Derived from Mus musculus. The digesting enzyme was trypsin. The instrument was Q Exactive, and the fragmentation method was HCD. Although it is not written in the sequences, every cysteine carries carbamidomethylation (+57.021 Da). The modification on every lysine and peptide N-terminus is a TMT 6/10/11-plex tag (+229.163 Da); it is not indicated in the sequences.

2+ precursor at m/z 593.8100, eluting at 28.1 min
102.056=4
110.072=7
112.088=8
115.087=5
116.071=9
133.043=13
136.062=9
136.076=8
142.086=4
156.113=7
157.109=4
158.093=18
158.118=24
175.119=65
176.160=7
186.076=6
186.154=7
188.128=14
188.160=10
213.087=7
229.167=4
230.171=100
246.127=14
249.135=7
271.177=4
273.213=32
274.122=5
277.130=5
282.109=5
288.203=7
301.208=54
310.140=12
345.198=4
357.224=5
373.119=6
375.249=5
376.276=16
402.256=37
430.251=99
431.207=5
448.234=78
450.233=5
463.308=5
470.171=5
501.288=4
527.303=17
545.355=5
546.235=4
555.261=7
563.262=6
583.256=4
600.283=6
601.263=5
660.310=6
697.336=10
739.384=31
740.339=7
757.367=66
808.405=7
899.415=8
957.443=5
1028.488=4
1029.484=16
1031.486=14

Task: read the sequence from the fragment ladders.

Precursor: m/z 593.8100; charge: 2+; neutral mass: 1185.605 Da.

Beginning at water plus a proton (19.018), read the y ions from the C-terminus:
y1 175.119: +156.101 = R
y2 288.203: +113.084 = L/I
y3 448.234: +160.031 = C(+57.02)
y4 563.262: +115.028 = D
y5 660.310: +97.048 = P
y6 757.367: +97.057 = P
Subtract the last y ion from the whole peptide (MH+): 429.25 = a gap consistent with A + E, after taking off the terminal +229.16

In the b series, reading runs from the N-terminus and begins at a proton (1.007):
b1 301.208: +300.201 = A with the terminal +229.16
b2 430.251: +129.043 = E
b3 527.303: +97.052 = P
b5 739.384: +212.081 = a gap consistent with D + P
b6 899.415: +160.031 = C(+57.02)
End of the b ladder to MH+ - H2O: 269.19 = a gap consistent with L/I + R

It matches AEPPDCLR, which is 1185.601 Da by calculation. The steps do not tell L from I, so the letters chosen there are not shown by the ladders.

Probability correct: 99%
What each peak is: 102.056 is E immonium; 112.088 is R-NH3 immonium; 133.043 is C(cam) immonium; 157.109 is y1-H2O; 158.093 is y1-NH3; 175.119 is y1; 213.087 is int PD; 230.171 is cleaved tag; 246.127 is int CL-CO; 271.177 is y2-NH3; 273.213 is a1; 274.122 is int CL; 288.203 is y2; 301.208 is b1; 310.140 is int PPD; 373.119 is int PDC; 402.256 is a2; 430.251 is b2; 431.207 is y3-NH3; 448.234 is y3; 470.171 is int PPDC; 527.303 is b3; 546.235 is y4-NH3; 563.262 is y4; 583.256 is int PPDCL; 660.310 is y5; 739.384 is b5; 740.339 is y6-NH3; 757.367 is y6; 899.415 is b6